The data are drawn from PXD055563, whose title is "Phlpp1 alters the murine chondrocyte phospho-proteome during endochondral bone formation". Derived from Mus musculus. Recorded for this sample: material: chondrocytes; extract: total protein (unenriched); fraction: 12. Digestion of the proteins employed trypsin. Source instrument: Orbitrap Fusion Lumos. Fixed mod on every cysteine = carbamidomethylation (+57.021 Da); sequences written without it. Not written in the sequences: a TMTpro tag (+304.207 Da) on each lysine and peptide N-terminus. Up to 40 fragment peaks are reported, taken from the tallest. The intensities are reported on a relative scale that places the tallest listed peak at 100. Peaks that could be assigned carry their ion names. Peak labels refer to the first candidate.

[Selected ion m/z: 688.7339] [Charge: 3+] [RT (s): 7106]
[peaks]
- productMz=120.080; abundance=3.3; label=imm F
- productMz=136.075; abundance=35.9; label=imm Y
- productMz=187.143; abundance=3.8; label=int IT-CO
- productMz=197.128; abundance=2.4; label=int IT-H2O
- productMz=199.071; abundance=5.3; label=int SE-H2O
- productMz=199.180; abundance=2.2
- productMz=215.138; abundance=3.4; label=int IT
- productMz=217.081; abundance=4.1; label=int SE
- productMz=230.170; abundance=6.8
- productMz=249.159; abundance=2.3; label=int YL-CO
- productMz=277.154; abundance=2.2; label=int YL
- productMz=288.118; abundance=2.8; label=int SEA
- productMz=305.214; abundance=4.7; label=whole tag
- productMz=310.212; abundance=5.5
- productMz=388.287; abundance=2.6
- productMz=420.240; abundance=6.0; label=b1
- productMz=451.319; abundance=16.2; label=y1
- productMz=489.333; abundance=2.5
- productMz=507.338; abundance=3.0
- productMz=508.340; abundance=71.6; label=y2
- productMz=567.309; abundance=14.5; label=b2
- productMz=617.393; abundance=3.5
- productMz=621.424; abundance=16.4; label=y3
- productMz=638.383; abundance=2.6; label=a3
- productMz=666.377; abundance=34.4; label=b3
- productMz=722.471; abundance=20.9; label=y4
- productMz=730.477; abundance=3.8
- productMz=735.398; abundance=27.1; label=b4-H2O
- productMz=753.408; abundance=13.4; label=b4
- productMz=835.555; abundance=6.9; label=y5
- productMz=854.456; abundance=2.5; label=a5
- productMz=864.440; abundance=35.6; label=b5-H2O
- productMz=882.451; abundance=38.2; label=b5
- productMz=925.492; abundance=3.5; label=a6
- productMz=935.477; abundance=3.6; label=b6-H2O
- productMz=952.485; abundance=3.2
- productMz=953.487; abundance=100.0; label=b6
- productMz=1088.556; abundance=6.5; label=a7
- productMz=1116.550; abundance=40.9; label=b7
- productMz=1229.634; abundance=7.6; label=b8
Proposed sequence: DFVSEAYLITLGK 60%; alternatively DFVSEAYLLTLGK 35%
Precursor neutral mass: 2063.180 Da